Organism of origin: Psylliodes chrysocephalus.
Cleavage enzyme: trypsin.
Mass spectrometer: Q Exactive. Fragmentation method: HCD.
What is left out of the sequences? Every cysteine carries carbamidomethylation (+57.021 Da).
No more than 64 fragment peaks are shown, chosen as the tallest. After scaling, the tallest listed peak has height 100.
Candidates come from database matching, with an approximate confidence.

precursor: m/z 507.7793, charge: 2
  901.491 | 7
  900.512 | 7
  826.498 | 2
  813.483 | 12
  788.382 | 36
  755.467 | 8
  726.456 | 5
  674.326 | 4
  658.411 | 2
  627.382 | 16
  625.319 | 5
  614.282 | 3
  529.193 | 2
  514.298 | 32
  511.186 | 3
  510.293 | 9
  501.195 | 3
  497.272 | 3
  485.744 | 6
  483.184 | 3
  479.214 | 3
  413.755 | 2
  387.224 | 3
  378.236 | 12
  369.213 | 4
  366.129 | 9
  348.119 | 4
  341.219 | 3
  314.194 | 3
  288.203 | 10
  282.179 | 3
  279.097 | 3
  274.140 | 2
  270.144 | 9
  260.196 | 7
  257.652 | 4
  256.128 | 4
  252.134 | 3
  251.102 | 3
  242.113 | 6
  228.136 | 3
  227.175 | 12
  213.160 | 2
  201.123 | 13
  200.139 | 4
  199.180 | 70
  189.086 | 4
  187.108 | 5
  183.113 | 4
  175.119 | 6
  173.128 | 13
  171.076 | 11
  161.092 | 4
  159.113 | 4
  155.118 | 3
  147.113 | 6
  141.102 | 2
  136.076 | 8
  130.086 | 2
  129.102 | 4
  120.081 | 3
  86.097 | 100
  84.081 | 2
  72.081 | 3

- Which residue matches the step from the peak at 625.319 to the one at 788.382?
  The gap equals 163.063 and corresponds to tyrosine (Y), which has a residue mass of 163.063.

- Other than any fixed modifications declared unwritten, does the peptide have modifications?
  No modifications to list.

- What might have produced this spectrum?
  LIYDSYLK
Match confidence: highly likely

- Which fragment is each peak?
  84.081 Imm-K-NH3, 86.097 Imm-L/I, 129.102 y1-H2O+, 130.086 y1-NH3+, 136.076 Imm-Y, 147.113 y1+, 199.180 a2+, 227.175 b2+, 251.102 int(SY), 260.196 y2+, 279.097 int(YD), 348.119 int(YDS-H2O), 366.129 int(YDS), 479.214 int(IYDS), 510.293 y4+, 529.193 int(YDSY), 625.319 y5+, 788.382 y6+
Probable co-eluting peptide: LSSVLPEIR/2 at m/z 507.30, with 175.119 y1+, 201.123 b2+, 288.203 y2+, 387.224 b4+, 514.298 y4+, 627.382 y5+, 726.456 y6+, 813.483 y7+, 900.512 y8+